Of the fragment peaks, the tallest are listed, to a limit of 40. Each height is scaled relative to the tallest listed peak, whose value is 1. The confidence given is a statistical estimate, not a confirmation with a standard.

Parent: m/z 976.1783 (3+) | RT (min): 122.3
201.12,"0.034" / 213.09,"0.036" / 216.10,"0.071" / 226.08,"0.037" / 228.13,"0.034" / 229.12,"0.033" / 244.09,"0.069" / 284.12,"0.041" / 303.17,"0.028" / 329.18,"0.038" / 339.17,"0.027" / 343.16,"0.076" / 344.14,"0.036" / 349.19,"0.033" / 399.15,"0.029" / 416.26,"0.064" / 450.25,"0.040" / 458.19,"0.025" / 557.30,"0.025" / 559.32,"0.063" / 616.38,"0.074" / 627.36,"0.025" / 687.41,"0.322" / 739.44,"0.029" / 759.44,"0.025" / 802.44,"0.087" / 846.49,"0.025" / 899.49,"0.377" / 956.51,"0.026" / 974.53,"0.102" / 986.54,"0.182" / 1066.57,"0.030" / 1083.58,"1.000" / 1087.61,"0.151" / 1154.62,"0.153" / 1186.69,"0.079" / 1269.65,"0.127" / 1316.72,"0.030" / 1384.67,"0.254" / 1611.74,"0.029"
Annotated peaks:
- 303.17: y2
- 416.26: y3
- 616.38: y5
- 687.41: y6
- 802.44: y7
- 899.49: y8
- 450.25: y8++
- 986.54: y9
- 1083.58: y10
- 1154.62: y11
- 1269.65: y12
- 1384.67: y13
- 349.19: b3
- 559.32: b5
- 759.44: b7
- 974.53: b9
- 1087.61: b10
- 1186.69: b11
- 1066.57: y10-NH3
- 956.51: b9-H2O
- 201.12: internal LS
- 213.09: internal PD
- 216.10: internal SQ
- 226.08: internal EN-H2O
- 228.13: internal NI
- 229.12: internal VE
- 244.09: internal EN
- 284.12: internal DAP
- 329.18: internal LSQ
- 343.16: internal VEN
- 344.14: internal IDD
- 458.19: internal NIDD
Peptide: YGKPLSLSQIVENIDDAPSPDASLLQR
Est. probability: 0.99
Competing matches: none
Elemental formula: C128H208N34O44
Calculated mass: 2925.5084 Da
Matched intensity: 94%
Bond coverage: 17 of 26
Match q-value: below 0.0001
From protein: O-methyltransferase domain-containing protein (GLYMA_12G109800, I1LS00)
Organism: Glycine max

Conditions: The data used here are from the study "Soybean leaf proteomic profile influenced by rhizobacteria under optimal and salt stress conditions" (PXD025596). Sample species: Glycine max. Conditions of this sample: material: leaf; setting: growth chamber, vermiculite; time: 28 days after planting. Protease for the digest: trypsin. Analysis was carried out on Q Exactive HF.